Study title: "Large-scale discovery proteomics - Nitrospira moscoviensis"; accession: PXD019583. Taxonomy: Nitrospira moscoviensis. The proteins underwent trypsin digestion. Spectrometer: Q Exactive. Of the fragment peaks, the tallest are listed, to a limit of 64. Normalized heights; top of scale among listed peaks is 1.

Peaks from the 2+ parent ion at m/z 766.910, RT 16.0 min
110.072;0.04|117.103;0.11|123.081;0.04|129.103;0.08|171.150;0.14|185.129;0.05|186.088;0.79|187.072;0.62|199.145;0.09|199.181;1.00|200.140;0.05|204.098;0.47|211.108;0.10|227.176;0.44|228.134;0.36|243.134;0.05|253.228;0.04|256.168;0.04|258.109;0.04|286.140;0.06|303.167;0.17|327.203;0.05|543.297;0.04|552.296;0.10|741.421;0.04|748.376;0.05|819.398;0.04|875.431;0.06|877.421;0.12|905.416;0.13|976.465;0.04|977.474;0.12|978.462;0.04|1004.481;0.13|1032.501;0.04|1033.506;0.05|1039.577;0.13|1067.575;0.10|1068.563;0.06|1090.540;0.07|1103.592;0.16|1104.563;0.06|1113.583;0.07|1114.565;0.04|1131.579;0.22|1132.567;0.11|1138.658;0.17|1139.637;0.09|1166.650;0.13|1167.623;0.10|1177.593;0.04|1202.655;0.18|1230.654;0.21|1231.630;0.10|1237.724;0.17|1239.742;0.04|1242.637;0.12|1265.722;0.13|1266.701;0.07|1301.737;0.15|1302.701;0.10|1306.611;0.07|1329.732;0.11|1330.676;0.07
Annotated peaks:
204.098,y2
303.167,y3
1177.593,y12
227.176,b2
741.421,b7
1032.501,b10
1131.579,b11
1230.654,b12
1329.732,b13
186.088,y2-H2O
187.072,y2-NH3
286.140,y3-NH3
1242.637,y13-CH4SO
1113.583,b11-H2O
1114.565,b11-NH3
1166.650,b12-CH4SO
1265.722,b13-CH4SO
199.181,a2
1103.592,a11
1202.655,a12
256.168,internal GVV
327.203,internal VVQ
1033.506,b10 iso1
Peptide call: IIEGTARSM[Oxidation]GVVVQG [near certain]
Formula: C64H113N19O22S
Backbone bonds with an ion: 7 of 14
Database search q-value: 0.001
Protein: Large ribosomal subunit protein uL11 (rplK, A0A0K2G9T3)
Position in protein: 127-141
Measured neutral mass: 1531.805 Da